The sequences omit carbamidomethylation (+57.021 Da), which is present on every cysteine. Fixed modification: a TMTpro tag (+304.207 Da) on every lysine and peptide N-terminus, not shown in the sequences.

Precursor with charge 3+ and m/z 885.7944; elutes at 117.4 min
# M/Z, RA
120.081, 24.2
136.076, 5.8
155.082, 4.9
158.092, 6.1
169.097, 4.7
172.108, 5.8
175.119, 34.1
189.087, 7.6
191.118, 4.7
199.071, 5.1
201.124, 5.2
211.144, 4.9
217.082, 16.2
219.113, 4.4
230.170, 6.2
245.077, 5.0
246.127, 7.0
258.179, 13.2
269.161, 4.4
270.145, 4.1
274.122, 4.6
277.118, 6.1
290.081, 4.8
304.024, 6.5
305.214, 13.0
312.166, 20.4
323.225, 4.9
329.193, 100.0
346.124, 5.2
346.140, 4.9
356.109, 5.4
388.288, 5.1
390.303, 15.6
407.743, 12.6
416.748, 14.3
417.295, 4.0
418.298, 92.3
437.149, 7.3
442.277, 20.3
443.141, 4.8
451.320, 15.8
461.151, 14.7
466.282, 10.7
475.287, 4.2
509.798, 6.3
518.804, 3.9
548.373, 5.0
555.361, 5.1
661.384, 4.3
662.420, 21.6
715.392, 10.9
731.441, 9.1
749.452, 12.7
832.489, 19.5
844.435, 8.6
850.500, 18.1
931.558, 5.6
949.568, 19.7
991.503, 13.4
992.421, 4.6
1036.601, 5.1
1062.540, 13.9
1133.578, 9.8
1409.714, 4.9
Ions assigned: 175.119 is y1 +R | 329.193 is y3 +PG | 442.277 is y4 +I | 555.361 is y5 +I | 715.392 is y6 +C | 844.435 is y7 +E | 991.503 is y8 +F | 1062.540 is y9 +A | 1133.578 is y10 +A | 418.298 is b1 +L | 662.420 is b3 +PF | 749.452 is b4 +S | 850.500 is b5 +T | 949.568 is b6 +V | 1036.601 is b7 +S | 1409.714 is b10 +EED | 158.092 is y1-NH3 | 312.166 is y3-NH3 | 731.441 is b4-H2O | 832.489 is b5-H2O | 931.558 is b6-H2O | 390.303 is a1 | 155.082 is internal PG | 189.087 is internal ST | 191.118 is internal AF-CO | 199.071 is internal SE-H2O | 201.124 is internal TV | 211.144 is internal IP | 217.082 is internal SE | 219.113 is internal AF | 245.077 is internal ED | 246.127 is internal CI-CO | 274.122 is internal CI | 277.118 is internal FE | 290.081 is internal EC | 346.124 is internal SEE | 437.149 is internal FEC | 461.151 is internal SEED | 120.081 is immonium F | 305.214 is tag ion
Shortlist:
1. LPFSTVSEEDLAAFECIIPGR, probability 99%
Chemical formula: C113[13C]7H188N26[15N]2O37S
Mass error: +1.0 ppm
Backbone bonds with an ion: 16 of 20
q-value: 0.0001
Measured neutral mass: 2654.361 Da
Order not fixed by the main ion series: P2-F3, E8-D10, P19-G20

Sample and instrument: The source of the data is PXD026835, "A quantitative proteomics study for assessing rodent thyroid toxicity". Origin (species): Rattus norvegicus. Sample details: strain: Wistar (RjHan:WI), male; material: liver; fraction: 2. For digestion, trypsin was used. MS instrument: Q Exactive HF | fragmentation: HCD.